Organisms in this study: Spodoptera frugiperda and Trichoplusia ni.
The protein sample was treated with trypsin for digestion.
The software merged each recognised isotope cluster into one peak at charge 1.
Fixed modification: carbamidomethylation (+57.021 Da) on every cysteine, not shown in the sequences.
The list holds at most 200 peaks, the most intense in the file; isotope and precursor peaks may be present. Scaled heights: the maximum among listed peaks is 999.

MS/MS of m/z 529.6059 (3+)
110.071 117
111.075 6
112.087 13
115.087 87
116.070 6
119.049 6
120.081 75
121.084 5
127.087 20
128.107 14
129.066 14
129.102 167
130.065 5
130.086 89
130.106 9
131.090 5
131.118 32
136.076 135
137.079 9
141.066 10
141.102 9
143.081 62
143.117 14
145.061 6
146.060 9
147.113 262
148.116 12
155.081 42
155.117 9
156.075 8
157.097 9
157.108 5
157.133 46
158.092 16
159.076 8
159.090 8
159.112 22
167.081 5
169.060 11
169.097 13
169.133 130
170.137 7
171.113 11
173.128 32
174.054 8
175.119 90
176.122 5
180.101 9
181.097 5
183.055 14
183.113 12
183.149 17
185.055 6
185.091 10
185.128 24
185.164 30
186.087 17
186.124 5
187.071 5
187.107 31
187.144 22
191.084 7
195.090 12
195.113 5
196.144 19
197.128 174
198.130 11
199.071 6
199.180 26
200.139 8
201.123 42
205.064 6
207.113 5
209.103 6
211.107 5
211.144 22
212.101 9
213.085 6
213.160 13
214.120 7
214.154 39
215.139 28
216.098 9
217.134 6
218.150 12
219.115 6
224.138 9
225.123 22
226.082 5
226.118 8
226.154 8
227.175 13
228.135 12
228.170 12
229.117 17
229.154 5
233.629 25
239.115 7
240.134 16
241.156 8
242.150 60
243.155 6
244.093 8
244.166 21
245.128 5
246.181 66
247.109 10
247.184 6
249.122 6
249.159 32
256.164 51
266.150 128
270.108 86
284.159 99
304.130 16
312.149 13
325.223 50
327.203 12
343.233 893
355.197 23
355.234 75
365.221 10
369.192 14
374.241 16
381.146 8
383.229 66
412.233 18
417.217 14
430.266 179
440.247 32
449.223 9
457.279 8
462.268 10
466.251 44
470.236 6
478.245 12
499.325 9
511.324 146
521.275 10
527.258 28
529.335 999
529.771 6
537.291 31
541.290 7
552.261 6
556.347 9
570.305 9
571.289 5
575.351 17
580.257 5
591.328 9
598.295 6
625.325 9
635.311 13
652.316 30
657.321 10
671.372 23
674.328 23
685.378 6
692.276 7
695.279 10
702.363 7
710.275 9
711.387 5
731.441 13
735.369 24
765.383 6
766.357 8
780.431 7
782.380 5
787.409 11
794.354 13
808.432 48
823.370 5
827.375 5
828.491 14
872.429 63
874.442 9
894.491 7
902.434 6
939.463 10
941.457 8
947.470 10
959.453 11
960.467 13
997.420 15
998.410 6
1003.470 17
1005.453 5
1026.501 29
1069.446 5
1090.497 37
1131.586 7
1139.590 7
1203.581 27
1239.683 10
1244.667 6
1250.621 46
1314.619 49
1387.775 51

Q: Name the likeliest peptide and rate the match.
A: AAIQLSMHDVM[+15.9949]GAVK [99%]

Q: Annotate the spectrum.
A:
y1 147.113
y2 246.181
y3 2+ 159.112
y4 374.241
y5 521.275
y7 735.369
y8 872.429
y9 1003.470
y10 1090.497
y11 1203.581
b2 143.081
b3 256.164
y1-H2O 129.102
y1-NH3 130.086
y2-NH3 229.154
y5-CH4SO 457.279
y6-CH4SO 556.347
y7-CH4SO 671.372
y8-CH4SO 808.432
y10-CH4SO 1026.501
y11-CH4SO 1139.590
y12-NH3 1314.619
y12-H2O 2+ 657.321
a2 115.087
a3 228.170
internal GAV 228.135
internal VM[+15.9949]G 304.130
internal IQL 355.234
imm H 110.071
imm H iso1 111.075
y1-H2O iso1 130.106
y1-NH3 iso1 131.090
y1 iso1 148.116
y2 iso1 247.184

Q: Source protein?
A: SFRICE_001170 (SFRICE_001170, A0A2H1WS83, Spodoptera frugiperda), residues 1110 to 1124; the same sequence is also encoded elsewhere (other genes: 1).

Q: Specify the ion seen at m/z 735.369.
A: The peak at m/z 735.369 is y7: the last 7 residues (DVMGAVK), charge 1+.